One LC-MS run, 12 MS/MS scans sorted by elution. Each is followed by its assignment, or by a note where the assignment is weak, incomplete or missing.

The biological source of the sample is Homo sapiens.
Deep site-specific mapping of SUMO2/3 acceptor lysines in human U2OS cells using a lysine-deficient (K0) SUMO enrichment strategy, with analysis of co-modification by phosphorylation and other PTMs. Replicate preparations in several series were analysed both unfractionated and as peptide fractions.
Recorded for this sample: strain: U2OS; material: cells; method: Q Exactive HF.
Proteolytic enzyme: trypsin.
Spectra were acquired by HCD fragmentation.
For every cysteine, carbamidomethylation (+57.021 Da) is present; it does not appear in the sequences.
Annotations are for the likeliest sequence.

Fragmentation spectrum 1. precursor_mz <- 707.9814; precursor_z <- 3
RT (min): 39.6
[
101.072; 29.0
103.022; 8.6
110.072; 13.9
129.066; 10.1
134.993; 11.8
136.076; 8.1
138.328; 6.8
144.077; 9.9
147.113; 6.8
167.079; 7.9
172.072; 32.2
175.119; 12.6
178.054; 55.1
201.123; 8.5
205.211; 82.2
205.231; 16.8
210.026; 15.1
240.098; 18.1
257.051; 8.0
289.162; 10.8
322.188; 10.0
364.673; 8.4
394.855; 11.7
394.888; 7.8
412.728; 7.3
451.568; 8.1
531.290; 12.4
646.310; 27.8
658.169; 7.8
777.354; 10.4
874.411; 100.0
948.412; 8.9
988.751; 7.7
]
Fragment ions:
y7 874.411
imm(Q) 101.072
y5 646.310
y1 175.119
y4 531.290
y2 289.162
y6 777.354
Proposed sequence: [Acetyl]-ESEKMKSEEQPMDLENR
Confidence: 0.90
Bond coverage: 6 of 16
Measured neutral mass: 2120.922 Da

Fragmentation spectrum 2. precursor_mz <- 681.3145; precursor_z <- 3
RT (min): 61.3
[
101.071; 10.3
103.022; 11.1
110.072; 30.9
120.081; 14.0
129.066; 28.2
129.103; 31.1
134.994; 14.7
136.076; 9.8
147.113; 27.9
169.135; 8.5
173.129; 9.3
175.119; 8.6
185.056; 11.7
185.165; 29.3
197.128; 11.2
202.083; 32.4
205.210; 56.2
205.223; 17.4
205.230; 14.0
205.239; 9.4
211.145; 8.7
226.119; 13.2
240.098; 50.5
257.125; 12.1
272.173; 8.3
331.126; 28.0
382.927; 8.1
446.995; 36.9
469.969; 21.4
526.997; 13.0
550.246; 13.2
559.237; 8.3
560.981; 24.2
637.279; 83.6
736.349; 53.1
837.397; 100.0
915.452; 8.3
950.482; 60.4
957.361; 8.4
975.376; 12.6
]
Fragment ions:
y8 837.397
y6 637.279
y9 950.482
y7 736.349
b2 202.083
y1-18 129.103
b3 331.126
y1 147.113
y5 550.246
b9-18 975.376
b2-17 185.056
b5 559.237
Proposed sequence: SNEVEMDSTVITVSNSSDK
Confidence: 0.99
Bond coverage: 9 of 18
Measured neutral mass: 2040.922 Da

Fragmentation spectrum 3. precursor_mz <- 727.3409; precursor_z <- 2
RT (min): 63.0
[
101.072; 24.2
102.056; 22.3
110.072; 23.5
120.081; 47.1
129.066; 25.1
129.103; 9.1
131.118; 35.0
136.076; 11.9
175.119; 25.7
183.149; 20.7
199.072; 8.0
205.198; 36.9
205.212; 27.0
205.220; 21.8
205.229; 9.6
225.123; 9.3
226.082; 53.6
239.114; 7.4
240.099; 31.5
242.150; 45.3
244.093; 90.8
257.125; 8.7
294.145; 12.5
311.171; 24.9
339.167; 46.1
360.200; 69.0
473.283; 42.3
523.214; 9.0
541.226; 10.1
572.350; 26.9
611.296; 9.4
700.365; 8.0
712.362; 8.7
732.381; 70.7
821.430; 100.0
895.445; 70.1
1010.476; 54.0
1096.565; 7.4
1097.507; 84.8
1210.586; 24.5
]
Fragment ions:
b2 244.093
y9 1097.507
y6 732.381
y7 895.445
y3 360.200
y8 1010.476
b2-18 226.082
b3-18 339.167
y4 473.283
y5 572.350
y1 175.119
y10 1210.586
imm(Q) 101.072
a1 102.056
imm(Y) 136.076
b5-18 541.226
Proposed sequence: ENLSDYCVLGQR
Confidence: 0.99
Bond coverage: 9 of 11
Measured neutral mass: 1452.667 Da

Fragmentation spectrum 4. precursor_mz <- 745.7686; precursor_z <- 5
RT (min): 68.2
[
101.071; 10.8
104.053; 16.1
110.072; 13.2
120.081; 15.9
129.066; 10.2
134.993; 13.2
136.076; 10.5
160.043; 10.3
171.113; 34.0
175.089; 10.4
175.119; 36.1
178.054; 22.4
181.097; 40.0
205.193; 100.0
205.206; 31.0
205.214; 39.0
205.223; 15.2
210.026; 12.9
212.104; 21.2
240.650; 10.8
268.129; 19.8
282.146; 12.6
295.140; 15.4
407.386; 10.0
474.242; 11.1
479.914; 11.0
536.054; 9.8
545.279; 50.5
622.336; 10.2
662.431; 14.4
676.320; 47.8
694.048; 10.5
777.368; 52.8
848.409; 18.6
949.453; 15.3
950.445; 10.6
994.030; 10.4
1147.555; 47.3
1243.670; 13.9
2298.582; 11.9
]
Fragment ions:
y7 777.368
y5 545.279
y6 676.320
y11 1147.555
y1 175.119
y8 848.409
imm(M) 104.053
imm(F) 120.081
y9 949.453
imm(H) 110.072
y4 474.242
a1 101.071
Proposed sequence: QHSNPGHAGPFPVVSVHNTTINPTSPTTATMANANR as its M+1 isotope
Confidence: 0.45
Also possible: QHSN[Deamidated]PGHAGPFPVVSVHNTTINPTSPTTATMANANR (0.05); QHSNPGHAGPFPVVSVHN[Deamidated]TTINPTSPTTATMANANR (0.05); QHSNPGHAGPFPVVSVHNTTIN[Deamidated]PTSPTTATMANANR (0.05)
Measured neutral mass: 3723.807 Da (M+1 peak)

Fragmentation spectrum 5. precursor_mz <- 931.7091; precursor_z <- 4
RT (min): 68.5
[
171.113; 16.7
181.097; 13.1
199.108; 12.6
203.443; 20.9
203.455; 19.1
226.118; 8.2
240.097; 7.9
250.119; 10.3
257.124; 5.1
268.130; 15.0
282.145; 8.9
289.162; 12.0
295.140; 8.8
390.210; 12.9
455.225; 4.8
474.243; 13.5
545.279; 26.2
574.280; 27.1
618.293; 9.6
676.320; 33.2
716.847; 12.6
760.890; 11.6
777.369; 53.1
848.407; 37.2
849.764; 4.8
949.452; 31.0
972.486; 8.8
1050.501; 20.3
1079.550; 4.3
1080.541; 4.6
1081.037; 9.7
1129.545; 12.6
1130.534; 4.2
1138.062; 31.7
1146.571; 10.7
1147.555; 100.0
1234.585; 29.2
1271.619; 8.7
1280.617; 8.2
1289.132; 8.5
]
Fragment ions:
y11 1147.555
y7 777.369
y8 848.407
y6 676.320
b22-17^2 1138.062
y9 949.452
y12 1234.585
y11^2 574.280
y5 545.279
y10 1050.501
int. PT-28 171.113
y4 474.243
int. PT-18 181.097
int. PT 199.108
y14^2 716.847
y11-18 1129.545
y2 289.162
b22^2 1146.571
b21-17^2 1081.037
b25^2 1289.132
int. AGP 226.118
b25-17^2 1280.617
int. ANA 257.124
b21-18^2 1080.541
Proposed sequence: QHSNPGHAGPFPVVSVHNTTINPTSPTTATMANANR
Confidence: 0.90
Bond coverage: 11 of 35
Measured neutral mass: 3722.807 Da

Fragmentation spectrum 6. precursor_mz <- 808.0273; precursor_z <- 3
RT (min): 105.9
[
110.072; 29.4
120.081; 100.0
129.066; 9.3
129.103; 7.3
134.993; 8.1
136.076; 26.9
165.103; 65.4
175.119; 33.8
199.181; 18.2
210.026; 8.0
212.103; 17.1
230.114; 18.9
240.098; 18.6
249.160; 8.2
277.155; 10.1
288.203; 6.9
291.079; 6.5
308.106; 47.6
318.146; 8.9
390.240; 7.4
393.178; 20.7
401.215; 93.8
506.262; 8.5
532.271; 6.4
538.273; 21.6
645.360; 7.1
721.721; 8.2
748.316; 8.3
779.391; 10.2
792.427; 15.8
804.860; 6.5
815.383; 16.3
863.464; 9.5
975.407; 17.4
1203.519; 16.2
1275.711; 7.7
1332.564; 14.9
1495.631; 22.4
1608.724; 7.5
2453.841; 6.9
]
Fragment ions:
imm(F) 120.081
y3 401.215
b2 308.106
y1 175.119
imm(H) 110.072
imm(Y) 136.076
y11 1495.631
y4 538.273
int. TQY 393.178
int. TQ 230.114
y7 975.407
int. TQ-18 212.103
y6 815.383
y9 1203.519
y10 1332.564
int. YI 277.155
int. TQYI 506.262
y11^2 748.316
int. YI-28 249.160
y12 1608.724
int. YII 390.240
y12^2 804.860
Proposed sequence: FCTQYIIYEDLCNYHPER as its M+1 isotope
Confidence: 0.85
Bond coverage: 10 of 17
Measured neutral mass: 2421.060 Da (M+1 peak)

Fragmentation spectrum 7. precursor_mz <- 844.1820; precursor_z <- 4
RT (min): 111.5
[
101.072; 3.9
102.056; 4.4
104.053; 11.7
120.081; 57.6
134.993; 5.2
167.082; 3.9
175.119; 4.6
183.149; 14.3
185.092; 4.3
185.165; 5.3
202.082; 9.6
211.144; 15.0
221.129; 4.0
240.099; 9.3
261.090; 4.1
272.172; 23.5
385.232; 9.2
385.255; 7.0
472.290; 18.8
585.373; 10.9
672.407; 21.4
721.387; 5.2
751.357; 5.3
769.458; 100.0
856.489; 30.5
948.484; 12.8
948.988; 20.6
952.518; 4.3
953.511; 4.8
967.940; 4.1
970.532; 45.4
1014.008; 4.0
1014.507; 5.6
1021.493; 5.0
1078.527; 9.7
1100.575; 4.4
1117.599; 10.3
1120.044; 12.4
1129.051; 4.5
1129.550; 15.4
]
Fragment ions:
y7 769.458
imm(F) 120.081
y9 970.532
y8 856.489
y2 272.172
y6 672.407
b17^2 13C 948.988
y4 472.290
b2 211.144
a2 183.149
b17^2 948.484
b20-18^2 1120.044
imm(M) 104.053
y5 585.373
y10 1117.599
b19^2 1078.527
int. NS 202.082
y7^2 385.232
y3 385.255
b18^2 13C 1014.507
y9-17 953.511
y1 175.119
b20^2 1129.051
imm(E) 102.056
y10-17 1100.575
int. SP 185.092
y9-18 952.518
int. ME 261.090
b18^2 1014.008
int. SP-18 167.082
imm(Q) 101.072
Proposed sequence: IPLPPHLCRPMPAQDTAMETFNSPSLSLPR
Confidence: 0.90
Bond coverage: 14 of 29
Measured neutral mass: 3372.699 Da

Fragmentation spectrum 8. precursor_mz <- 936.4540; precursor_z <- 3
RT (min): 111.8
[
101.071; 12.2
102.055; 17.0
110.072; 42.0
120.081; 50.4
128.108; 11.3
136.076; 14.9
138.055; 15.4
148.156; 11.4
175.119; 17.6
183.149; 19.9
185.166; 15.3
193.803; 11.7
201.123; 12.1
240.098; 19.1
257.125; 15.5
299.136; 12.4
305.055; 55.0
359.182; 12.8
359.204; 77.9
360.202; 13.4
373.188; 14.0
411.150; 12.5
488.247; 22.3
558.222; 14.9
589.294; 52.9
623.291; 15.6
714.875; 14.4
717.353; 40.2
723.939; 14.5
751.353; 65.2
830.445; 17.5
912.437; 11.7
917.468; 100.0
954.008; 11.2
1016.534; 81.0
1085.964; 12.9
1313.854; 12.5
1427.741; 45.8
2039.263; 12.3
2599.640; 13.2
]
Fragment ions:
y8 917.468
y9 1016.534
y3 359.204
y5 589.294
imm(F) 120.081
y13 1427.741
y6 717.353
y4 488.247
y1 175.119
a1 102.055
y6^2 359.182
int. PSN 299.136
imm(Q) 101.071
int. SL 201.123
Proposed sequence: EESTFVSDLENQPSNIVSLQTEPSR as its M+1 isotope
Confidence: 0.85
Bond coverage: 8 of 24
Measured neutral mass: 2806.340 Da (M+1 peak)

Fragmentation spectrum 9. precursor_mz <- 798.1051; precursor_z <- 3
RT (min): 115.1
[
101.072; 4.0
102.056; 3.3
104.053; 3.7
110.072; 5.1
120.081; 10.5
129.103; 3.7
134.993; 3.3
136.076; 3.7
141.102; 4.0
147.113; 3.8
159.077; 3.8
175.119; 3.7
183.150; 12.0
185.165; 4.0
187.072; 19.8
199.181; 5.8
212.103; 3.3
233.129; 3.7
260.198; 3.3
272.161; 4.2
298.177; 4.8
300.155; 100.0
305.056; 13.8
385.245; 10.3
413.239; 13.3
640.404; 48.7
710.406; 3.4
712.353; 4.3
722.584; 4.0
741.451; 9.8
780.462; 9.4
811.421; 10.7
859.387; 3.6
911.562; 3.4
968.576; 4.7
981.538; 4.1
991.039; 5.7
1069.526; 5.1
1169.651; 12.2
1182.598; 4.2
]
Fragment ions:
b3 300.155
y6 640.404
b2 187.072
b4 413.239
y13 1169.651
a4 385.245
y7 741.451
y8-18 780.462
int. PIS 298.177
y10 968.576
a3 272.161
y21-18^2 981.538
y1 147.113
a2 159.077
y1-18 129.103
y9 911.562
b7 710.406
y2 260.198
imm(E) 102.056
Proposed sequence: GELIPISPSTEVGGSGIGTPPSVLK
Confidence: 0.90
Bond coverage: 11 of 24
Measured neutral mass: 2391.293 Da

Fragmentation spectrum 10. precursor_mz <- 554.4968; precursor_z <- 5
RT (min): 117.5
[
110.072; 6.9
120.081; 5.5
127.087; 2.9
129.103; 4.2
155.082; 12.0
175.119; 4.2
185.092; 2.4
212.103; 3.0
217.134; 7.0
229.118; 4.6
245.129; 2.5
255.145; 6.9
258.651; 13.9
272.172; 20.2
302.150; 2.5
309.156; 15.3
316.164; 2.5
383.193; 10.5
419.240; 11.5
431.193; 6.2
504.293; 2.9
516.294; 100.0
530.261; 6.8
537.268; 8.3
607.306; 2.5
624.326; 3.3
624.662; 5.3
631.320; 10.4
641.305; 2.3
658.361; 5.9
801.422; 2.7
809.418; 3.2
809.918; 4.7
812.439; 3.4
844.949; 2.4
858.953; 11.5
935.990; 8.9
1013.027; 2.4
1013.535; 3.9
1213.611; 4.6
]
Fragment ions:
y4 516.294
y2 272.172
int. PGPG 309.156
y4^2 258.651
b2 155.082
b16^2 858.953
y3 419.240
int. PGLD 383.193
y5 631.320
b18^2 935.990
int. PGPGLD 537.268
int. PF-28 217.134
imm(H) 110.072
y2-17 255.145
b5 530.261
b4 431.193
b6 658.361
imm(F) 120.081
b18^3 13C 624.662
b15^2 13C 809.918
int. EV 229.118
b11 1213.611
y1 175.119
b20^2 13C 1013.535
b18^3 624.326
b15^2 809.418
int. GPG 212.103
a2 127.087
int. PLHGV 504.293
y7 801.422
y5^2 316.164
b3 302.150
b11^2 607.306
int. PF 245.129
b20^2 1013.027
int. PS 185.092
Proposed sequence: PGFEVKPSELEPLHGVPGPGLDPFPR
Confidence: 0.99
Bond coverage: 16 of 25
Measured neutral mass: 2767.448 Da

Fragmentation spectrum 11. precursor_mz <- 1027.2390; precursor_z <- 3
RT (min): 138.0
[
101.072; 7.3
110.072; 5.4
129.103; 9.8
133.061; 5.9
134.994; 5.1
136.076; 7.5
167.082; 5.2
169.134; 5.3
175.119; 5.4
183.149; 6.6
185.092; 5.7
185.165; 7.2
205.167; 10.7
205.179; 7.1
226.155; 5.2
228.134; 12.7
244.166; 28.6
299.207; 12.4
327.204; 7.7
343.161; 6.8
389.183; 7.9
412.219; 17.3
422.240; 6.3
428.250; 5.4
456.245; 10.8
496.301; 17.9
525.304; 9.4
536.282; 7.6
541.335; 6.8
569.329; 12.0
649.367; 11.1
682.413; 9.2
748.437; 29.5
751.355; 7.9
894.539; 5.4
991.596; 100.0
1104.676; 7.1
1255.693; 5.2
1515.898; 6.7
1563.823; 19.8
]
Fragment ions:
y9 991.596
y2 244.166
b15 1563.823
y9^2 496.301
int. PSVQ 412.219
b3 228.134
a4 299.207
b6 569.329
int. PPNINL 649.367
b5 456.245
y1-18 129.103
int. PSVQL 525.304
b7 682.413
b4 327.204
int. PPNIN 536.282
imm(Q) 101.072
y10 1104.676
int. GGVE 343.161
a6 541.335
y14 1515.898
int. LPPN 422.240
int. PS 185.092
imm(H) 110.072
y8 894.539
a5 428.250
int. PS-18 167.082
y2-18 226.155
y23^2 1255.693
Proposed sequence: LGGVELLQDTLGHVMPSVQLPPNINLVPK as its M+1 isotope
Confidence: 0.90
Bond coverage: 10 of 28
Measured neutral mass: 3078.695 Da (M+1 peak)

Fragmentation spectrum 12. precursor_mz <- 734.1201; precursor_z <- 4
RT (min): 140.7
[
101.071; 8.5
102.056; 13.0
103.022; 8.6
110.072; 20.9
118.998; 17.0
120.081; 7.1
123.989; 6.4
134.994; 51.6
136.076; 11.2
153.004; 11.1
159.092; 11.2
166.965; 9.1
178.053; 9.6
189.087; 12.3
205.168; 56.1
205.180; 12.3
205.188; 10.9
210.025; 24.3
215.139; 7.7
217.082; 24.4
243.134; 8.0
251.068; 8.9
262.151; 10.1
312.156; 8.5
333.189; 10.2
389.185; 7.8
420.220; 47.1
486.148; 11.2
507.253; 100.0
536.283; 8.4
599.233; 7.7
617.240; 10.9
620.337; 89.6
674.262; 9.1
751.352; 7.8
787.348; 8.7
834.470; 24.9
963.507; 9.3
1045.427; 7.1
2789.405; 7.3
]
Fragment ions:
y5 507.253
y6 620.337
y4 420.220
y8 834.470
b2 217.082
imm(E) 102.056
a2 189.087
b5-18 486.148
b6 617.240
y3 333.189
y2 262.151
y9 963.507
b7 674.262
b8 787.348
imm(Q) 101.071
int. IE 243.134
b6-18 599.233
int. TL 215.139
b10 1045.427
Proposed sequence: SEDDGIGIEELDTLQLELETLLSSASR
Confidence: 0.90
Bond coverage: 12 of 26
Measured neutral mass: 2932.451 Da